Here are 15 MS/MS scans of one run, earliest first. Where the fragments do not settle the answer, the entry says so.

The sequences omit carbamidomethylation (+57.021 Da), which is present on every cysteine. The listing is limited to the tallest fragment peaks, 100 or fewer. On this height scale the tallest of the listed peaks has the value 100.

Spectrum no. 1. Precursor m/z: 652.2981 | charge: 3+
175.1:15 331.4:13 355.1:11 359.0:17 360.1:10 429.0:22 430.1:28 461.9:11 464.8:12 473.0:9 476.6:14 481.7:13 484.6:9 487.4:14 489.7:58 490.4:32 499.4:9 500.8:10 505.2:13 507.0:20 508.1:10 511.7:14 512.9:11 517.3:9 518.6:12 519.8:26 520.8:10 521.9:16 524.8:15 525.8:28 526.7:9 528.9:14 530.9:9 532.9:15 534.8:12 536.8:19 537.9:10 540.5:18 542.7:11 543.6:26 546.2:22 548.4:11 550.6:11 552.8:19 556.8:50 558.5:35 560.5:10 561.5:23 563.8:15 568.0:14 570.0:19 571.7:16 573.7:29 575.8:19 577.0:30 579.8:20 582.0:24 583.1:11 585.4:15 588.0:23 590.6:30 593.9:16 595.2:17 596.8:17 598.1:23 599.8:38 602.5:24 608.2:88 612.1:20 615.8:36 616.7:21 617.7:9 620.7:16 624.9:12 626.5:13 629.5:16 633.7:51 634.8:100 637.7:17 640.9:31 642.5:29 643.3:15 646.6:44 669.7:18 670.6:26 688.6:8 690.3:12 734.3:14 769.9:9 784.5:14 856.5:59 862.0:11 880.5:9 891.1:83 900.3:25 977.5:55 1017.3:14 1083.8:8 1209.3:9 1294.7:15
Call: SRGSTSASAGDTSESRQDR
Match probability: 0.35
Labelled peaks:
ion	m/z
b18^2	891.1
y17^2	856.5
b11	977.5
p-H2O^3	646.6
y10^2	575.8
y1	175.1
b14	1294.7
y15^2	784.5
b8 or y14^2	734.3
y5^2	331.4
y13^2	690.3

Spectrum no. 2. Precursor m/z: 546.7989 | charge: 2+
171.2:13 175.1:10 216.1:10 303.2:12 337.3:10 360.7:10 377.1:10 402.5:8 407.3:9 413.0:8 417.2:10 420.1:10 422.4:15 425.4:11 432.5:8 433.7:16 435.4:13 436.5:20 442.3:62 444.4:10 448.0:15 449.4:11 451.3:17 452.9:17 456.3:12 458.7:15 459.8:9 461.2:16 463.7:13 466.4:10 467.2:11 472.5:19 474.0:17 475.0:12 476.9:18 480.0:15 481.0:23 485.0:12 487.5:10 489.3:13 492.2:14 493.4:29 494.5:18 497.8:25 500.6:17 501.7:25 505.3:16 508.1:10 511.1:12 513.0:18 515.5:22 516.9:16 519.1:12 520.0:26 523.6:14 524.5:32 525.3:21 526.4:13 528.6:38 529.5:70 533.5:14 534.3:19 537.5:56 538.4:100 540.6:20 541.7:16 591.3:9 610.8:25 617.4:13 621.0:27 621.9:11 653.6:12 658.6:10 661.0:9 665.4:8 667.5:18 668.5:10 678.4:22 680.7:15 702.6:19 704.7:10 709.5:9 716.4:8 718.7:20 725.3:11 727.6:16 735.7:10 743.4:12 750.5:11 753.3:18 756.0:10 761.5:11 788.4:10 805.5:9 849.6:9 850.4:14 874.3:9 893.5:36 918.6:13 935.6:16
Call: no peptide assigned

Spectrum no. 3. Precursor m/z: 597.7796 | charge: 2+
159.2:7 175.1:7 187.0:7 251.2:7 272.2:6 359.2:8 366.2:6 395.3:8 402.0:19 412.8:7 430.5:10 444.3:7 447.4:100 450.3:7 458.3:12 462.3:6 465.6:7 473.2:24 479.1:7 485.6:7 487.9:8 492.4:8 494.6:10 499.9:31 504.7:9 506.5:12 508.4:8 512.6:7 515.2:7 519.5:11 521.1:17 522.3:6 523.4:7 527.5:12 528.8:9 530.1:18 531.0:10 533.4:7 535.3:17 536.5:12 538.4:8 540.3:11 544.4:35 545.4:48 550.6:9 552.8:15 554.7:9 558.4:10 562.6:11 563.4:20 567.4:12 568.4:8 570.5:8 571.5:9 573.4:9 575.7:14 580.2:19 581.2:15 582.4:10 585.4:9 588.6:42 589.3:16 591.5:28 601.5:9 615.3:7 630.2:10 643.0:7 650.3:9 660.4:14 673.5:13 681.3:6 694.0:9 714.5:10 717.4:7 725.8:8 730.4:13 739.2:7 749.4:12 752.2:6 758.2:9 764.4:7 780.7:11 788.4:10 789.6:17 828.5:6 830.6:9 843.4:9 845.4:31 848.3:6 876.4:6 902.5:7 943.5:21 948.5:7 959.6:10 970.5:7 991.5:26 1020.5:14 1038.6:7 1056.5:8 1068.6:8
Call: unknown

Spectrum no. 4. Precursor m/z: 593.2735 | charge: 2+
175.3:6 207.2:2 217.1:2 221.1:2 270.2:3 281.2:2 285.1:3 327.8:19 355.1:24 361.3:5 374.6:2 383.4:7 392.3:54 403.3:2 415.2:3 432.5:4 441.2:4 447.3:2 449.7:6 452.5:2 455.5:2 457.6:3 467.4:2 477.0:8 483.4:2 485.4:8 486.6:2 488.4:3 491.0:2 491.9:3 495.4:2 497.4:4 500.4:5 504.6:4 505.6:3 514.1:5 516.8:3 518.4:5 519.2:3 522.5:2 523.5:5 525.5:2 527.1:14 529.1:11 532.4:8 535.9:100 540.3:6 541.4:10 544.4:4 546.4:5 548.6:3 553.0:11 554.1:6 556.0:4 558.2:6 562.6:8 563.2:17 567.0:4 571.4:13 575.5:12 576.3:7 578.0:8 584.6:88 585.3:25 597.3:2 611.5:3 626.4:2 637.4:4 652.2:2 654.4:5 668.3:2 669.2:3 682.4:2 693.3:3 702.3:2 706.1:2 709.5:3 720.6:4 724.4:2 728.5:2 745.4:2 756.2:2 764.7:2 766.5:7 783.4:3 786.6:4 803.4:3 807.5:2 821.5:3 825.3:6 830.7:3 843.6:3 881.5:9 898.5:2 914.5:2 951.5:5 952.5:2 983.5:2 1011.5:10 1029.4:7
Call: DTADEHRWR
Match probability: 0.98
Labelled peaks:
ion	m/z
y8^2	535.9
p-H2O^2	584.6
y5^2	392.3
y4^2	327.8
b8	1011.5
y6-NH3	881.5
b5	532.4
b7	825.3
y1	175.3
y2	361.3
b5-H2O	514.1
y4	654.4
y7-H2O	951.5
y4-NH3	637.4
b6	669.2
y5	783.4
b3-H2O	270.2
b2	217.1
y6	898.5

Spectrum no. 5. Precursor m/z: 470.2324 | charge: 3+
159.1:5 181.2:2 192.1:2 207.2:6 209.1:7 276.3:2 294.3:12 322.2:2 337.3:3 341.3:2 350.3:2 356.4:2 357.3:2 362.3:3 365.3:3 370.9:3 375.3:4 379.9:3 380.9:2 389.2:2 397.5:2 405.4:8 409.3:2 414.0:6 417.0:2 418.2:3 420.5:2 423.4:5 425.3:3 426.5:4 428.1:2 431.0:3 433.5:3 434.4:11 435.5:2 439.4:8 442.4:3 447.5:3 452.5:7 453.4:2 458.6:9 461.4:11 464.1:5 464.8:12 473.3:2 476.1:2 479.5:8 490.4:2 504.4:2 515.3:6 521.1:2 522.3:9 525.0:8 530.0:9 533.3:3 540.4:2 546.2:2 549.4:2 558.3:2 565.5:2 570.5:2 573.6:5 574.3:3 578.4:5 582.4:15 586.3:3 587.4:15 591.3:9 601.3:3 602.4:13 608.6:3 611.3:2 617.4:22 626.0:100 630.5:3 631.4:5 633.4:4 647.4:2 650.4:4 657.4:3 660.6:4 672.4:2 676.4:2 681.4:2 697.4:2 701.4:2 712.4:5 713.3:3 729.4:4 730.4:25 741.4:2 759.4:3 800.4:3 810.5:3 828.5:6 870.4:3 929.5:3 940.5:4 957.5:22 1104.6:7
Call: GTSDRNQQVEFK
Match probability: 0.98
Labelled peaks:
ion	m/z
y10^2	626.0
y9^2	582.4
y2	294.3
y4	522.3
y8^2	525.0
y3	423.4
b2	159.1
b6	631.4
y5	650.4
b7	759.4

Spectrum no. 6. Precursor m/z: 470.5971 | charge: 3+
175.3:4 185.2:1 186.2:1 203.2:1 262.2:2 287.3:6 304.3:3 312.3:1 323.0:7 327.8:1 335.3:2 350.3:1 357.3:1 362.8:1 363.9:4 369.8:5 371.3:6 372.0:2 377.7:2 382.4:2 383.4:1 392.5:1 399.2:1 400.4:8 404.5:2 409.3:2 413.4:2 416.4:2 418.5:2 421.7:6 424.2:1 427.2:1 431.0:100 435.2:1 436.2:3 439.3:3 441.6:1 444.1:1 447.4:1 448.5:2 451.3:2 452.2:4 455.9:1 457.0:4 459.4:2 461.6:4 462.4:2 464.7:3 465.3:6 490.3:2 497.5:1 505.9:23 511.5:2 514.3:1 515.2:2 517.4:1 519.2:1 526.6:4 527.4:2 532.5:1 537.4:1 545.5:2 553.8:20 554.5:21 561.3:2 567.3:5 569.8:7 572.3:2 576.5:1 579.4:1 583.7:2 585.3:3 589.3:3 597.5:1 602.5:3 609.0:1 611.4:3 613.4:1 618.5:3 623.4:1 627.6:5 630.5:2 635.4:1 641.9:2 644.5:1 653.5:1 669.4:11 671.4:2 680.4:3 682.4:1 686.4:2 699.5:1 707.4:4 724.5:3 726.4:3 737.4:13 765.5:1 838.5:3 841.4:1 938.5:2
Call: FRPAIRPGDQPR
Match probability: 0.98
Labelled peaks:
ion	m/z
y10^2	553.8
y6	669.4
y3	400.4
b6^2	371.3
y1	175.3
b2	304.3
b7	838.5
b11^2	618.5
y8	938.5
y5	572.3
y6^2	335.3
b8^2	448.5
y4	515.2

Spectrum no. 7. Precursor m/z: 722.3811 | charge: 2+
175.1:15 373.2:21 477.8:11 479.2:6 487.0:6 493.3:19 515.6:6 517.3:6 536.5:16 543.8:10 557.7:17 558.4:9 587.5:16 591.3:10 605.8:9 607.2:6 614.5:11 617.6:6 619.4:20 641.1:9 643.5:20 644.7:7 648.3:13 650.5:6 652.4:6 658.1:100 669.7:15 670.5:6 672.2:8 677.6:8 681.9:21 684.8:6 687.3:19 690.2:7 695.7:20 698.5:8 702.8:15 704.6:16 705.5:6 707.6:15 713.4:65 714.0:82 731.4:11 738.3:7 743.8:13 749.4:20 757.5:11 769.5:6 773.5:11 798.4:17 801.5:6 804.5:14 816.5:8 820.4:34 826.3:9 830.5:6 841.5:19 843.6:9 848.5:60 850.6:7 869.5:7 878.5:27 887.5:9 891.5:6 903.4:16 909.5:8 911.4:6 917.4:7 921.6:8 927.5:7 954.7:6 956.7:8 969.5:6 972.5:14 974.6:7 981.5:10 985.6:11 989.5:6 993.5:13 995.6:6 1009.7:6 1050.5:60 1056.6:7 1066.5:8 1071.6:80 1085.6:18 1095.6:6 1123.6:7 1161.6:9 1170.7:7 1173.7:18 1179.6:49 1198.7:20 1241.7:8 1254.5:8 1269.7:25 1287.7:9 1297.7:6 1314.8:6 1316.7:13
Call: ESRPASENTLLAR
Match probability: 0.99
Labelled peaks:
ion	m/z
y12^2	658.1
y10	1071.6
p-H2O^2	713.4
b12	1269.7
b3	373.2
b11	1198.7
y6	687.3
b10	1085.6
y10^2	536.5
y8	903.4
y1	175.1
b9	972.5
y11^2	614.5
b7	757.5
a12	1241.7
y7	816.5
y9	974.6
a11	1170.7
y12-NH3	1297.7
y12	1314.8

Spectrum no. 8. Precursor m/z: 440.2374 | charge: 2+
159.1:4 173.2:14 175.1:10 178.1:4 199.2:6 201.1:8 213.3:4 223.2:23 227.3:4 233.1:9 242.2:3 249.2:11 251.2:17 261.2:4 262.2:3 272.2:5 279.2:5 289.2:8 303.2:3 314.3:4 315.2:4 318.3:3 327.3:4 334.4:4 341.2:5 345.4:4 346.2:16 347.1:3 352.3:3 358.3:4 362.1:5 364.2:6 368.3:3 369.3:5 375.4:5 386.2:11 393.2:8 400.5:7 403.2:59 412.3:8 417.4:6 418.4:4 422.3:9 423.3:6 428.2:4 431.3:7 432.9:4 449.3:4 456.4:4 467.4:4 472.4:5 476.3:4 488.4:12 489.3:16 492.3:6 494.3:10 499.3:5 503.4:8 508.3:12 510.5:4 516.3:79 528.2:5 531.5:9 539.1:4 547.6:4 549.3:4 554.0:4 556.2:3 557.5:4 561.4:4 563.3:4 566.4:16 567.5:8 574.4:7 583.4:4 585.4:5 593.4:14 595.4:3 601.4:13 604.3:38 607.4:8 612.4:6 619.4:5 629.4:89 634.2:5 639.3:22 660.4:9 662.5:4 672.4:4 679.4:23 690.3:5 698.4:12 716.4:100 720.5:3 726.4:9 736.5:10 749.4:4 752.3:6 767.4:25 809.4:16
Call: YSLLNGGR
Match probability: 0.95
Labelled peaks:
ion	m/z
y7	716.4
y6	629.4
y5	516.3
y4	403.2
a2	223.2
b2	251.2
b3-H2O	346.2
y7-H2O	698.4
y4-NH3	386.2
y1	175.1
b2-H2O	233.1
y3	289.2
b3	364.2
y6-NH3	612.4

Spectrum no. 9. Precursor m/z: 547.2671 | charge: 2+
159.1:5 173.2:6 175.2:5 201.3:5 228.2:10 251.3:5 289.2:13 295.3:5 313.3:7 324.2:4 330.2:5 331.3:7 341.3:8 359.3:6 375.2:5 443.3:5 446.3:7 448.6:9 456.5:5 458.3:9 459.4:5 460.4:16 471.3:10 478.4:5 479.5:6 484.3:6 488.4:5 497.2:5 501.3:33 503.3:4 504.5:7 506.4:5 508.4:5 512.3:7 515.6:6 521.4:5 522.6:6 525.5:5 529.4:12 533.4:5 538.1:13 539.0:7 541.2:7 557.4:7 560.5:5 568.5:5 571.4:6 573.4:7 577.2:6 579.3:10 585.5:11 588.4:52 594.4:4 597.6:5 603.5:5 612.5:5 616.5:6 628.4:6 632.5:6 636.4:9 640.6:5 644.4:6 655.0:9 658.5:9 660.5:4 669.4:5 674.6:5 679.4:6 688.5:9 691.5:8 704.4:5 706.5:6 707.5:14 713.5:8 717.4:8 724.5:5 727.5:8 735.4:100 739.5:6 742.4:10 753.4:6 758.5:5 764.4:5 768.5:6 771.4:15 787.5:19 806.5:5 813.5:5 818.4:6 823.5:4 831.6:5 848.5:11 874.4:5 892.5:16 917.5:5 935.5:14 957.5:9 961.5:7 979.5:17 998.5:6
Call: DFNETQLAR
Match probability: 0.70
Labelled peaks:
ion	m/z
b6	735.4
y5	588.4
b7	848.5
a5	579.3
y2-H2O	228.2
y3-H2O	341.3
y6	717.4
y5-NH3	571.4
b4	506.4
y1	175.2
y7-H2O	813.5

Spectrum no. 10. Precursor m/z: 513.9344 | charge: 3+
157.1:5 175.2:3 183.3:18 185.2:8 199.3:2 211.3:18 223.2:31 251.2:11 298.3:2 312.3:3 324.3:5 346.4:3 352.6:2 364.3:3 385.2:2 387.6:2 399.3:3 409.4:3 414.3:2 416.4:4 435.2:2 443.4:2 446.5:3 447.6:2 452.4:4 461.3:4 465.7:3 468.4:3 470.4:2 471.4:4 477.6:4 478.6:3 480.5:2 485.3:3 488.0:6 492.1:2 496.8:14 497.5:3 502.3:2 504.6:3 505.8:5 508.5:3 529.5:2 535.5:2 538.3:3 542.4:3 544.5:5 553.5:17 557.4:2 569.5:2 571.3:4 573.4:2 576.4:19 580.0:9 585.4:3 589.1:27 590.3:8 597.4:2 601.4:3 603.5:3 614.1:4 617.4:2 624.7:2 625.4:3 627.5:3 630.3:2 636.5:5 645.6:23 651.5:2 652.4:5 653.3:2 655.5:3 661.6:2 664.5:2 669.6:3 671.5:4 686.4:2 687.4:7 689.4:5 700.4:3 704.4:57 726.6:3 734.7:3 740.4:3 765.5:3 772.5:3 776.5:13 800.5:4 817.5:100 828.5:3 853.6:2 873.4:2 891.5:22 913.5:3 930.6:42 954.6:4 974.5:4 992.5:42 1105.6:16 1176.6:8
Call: unassigned

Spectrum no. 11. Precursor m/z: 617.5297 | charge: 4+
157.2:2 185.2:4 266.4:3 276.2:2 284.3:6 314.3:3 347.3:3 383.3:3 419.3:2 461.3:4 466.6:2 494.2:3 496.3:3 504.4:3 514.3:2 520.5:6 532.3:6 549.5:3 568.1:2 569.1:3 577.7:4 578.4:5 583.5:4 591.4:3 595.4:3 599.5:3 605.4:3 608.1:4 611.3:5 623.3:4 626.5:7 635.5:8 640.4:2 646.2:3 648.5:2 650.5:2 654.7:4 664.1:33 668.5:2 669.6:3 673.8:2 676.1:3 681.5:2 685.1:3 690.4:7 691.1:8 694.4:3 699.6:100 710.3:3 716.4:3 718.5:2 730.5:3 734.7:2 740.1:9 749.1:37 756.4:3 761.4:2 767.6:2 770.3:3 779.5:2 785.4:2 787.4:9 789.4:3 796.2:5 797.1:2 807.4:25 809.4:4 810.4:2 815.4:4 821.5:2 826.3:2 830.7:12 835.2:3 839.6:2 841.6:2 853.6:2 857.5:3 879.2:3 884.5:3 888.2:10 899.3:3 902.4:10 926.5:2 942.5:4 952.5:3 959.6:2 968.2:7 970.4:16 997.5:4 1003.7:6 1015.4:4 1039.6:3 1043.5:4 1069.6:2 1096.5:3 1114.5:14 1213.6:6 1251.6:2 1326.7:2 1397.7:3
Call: none found

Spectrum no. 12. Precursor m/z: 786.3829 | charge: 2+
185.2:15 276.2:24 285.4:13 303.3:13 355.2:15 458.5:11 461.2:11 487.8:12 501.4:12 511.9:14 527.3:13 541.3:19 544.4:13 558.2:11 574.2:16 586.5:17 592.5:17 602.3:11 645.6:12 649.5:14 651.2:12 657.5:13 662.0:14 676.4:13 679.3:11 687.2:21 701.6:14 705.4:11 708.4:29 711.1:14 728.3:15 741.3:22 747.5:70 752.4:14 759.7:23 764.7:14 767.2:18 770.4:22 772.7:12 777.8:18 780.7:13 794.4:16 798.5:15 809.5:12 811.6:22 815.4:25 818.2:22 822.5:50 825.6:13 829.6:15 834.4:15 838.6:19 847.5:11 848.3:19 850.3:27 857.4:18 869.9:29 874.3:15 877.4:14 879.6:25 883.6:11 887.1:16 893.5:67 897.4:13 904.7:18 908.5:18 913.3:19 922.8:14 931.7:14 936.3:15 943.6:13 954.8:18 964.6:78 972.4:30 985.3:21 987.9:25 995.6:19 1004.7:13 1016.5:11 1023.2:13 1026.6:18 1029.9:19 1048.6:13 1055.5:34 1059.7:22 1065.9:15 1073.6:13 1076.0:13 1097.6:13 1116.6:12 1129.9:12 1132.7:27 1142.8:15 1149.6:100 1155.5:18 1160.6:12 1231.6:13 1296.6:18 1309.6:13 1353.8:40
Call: FAGFGQAANYLEQR
Match probability: 0.95
Labelled peaks:
ion	m/z
y10	1149.6
y8	964.6
y7	893.5
y6	822.5
y12	1353.8
y5	708.4
b3	276.2
y11	1296.6
y4-H2O	527.3
y2	303.3
b7	679.3
b9-NH3	847.5

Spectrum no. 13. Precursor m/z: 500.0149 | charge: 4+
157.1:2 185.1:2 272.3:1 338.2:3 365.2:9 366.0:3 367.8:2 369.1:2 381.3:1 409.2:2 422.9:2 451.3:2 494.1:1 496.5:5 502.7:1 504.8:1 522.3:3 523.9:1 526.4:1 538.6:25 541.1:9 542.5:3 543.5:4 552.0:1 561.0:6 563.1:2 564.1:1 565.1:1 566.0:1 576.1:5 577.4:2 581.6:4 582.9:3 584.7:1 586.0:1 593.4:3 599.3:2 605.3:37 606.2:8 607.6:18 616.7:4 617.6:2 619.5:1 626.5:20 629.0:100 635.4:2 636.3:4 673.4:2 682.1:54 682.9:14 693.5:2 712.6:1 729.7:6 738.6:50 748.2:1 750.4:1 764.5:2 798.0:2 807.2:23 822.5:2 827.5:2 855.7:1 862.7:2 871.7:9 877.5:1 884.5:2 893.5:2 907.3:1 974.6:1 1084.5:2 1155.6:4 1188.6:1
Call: LAAEHLLEEFDGELVRR
Match probability: 0.95
Labelled peaks:
ion	m/z
y16^3	629.0
y11^2	682.1
y12^2	738.6
y15^3	605.3
y13^3	538.6
y13^2	807.2
a6	607.6
y6^2	365.2
y14^2	871.7
y9^2	561.0
y6	729.7
y8^2	496.5
y14^3	581.6
y4	543.5
y10-H2O^2	616.7
b5	522.3
b6	635.4

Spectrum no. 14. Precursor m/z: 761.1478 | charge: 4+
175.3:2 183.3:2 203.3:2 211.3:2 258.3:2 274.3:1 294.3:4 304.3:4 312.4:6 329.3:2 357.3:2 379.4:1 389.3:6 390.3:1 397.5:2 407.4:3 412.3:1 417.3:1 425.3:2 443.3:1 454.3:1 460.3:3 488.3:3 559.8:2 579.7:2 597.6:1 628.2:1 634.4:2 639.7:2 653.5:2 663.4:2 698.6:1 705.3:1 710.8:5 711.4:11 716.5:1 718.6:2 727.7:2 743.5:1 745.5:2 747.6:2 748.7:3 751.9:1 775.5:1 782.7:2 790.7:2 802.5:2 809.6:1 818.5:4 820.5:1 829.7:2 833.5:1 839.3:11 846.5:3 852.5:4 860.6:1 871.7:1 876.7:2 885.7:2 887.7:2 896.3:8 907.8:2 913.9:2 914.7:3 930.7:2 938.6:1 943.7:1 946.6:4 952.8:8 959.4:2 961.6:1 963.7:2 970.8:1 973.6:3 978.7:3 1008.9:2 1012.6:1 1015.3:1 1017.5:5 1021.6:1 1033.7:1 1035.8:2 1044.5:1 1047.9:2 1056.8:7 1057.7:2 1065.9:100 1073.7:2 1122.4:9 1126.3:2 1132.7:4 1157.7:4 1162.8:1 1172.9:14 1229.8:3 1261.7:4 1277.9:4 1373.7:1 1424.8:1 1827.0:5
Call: MAADVPLTIPEINPGHLDLIEVQRDER
Match probability: 0.99
Labelled peaks:
ion	m/z
y18^2	1065.9
y20^2	1172.9
y14^2	839.3
y19^2	1122.4
y16^2	952.8
y15^2	896.3
b4	389.3
y17^2	1017.5
y22^2	1277.9
y9	1157.7
y22^3	852.5
y2	304.3
y19^3	748.7
a5	460.3
b5	488.3
y7-NH3	914.7
y13^2	790.7
b2	203.3
y6	802.5
b17-H2O^2	876.7
b4+i	390.3

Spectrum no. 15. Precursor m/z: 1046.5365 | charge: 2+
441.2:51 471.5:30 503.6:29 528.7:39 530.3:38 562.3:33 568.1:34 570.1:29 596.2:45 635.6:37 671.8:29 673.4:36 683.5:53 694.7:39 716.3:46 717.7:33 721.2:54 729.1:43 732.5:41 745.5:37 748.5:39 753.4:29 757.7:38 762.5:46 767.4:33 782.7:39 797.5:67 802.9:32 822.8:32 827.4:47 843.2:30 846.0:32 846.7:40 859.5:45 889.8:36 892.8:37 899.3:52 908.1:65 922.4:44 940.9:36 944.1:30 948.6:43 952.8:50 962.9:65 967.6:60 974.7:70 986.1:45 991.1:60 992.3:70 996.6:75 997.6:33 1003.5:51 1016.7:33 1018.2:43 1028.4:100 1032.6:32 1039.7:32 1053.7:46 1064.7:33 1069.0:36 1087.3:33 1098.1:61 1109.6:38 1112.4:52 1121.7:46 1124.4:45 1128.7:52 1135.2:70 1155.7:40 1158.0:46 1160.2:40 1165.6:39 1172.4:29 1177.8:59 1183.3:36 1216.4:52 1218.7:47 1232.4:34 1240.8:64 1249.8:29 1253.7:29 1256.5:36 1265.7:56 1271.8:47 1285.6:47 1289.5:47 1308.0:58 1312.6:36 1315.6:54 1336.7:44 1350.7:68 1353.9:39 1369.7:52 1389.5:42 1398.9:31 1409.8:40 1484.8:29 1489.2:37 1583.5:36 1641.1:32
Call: unidentified

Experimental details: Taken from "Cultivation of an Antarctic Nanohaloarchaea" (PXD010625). Sample details: run type: fraction series; organism: Candidatus Nanohaloarchaeum antarcticus with Halorubrum lacusprofundi (enrichment co-culture); material: cells (whole cell protein extract); extract: SDS-PAGE gel slice, in-gel trypsin digest; fraction: gel slice below 52 kDa. Digestion enzyme: trypsin. Tandem mass spectra were obtained on Orbitrap Fusion Lumos. Low-resolution MS/MS; allow 0.5 m/z on fragment masses.